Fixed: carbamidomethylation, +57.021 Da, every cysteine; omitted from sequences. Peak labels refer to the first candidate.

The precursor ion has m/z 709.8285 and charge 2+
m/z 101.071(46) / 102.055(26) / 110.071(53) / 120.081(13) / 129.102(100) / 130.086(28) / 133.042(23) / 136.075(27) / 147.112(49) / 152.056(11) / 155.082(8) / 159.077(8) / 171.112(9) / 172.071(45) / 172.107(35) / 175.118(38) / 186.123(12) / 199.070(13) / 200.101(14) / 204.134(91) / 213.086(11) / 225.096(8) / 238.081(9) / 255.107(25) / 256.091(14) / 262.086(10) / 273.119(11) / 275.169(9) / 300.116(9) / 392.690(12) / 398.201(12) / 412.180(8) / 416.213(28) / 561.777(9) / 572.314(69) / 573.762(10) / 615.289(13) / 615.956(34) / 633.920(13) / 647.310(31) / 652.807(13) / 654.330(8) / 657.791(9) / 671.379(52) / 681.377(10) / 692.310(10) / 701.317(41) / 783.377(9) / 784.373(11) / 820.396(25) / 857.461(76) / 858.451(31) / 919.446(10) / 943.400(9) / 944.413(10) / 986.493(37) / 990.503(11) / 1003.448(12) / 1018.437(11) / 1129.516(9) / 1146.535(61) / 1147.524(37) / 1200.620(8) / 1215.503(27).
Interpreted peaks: {"y1": 147.112, "y2": 204.134, "y4": 416.213, "y5": 572.314, "y6": 671.379, "y7": 857.461, "y8": 986.493, "y9": 1146.535, "y11^2+": 652.807, "b2": 172.071, "b3": 273.119, "b8": 1003.448, "b10": 1215.503, "y1-H2O": 129.102, "y1-NH3": 130.086, "y2-H2O": 186.123, "y4-H2O": 398.201, "y9-NH3": 1129.516, "y10-H2O^2+": 615.289, "b3-H2O": 255.107, "b3-NH3": 256.091, "precursor-NH3^2+": 701.317, "internal-GT": 159.077, "internal-PD": 213.086, "internal-TC": 262.086, "imm E": 102.055, "imm C(cam)": 133.042}
Likeliest peptide: NGTCEWVRPDGK
How sure: 99%
Runners-up: nothing close
Modifications: only the fixed ones
Elemental formula: C59H91N19O20S
Calculated mass: 1417.6408 Da
Intensity explained: 59%
Bonds covered: 10 of 11
Source protein: S-adenosylmethionine synthase (PHATRDRAFT_bd913, B7S466)
Location: 157-168
Species: Phaeodactylum tricornutum
Order not fixed by the main ion series: P9-D10

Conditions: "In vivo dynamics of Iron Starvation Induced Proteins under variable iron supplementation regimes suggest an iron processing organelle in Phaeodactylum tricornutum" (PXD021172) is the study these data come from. Species of origin: Phaeodactylum tricornutum. Conditions of this sample: material: cells. Protease: trypsin. Instrument used: Q Exactive Plus.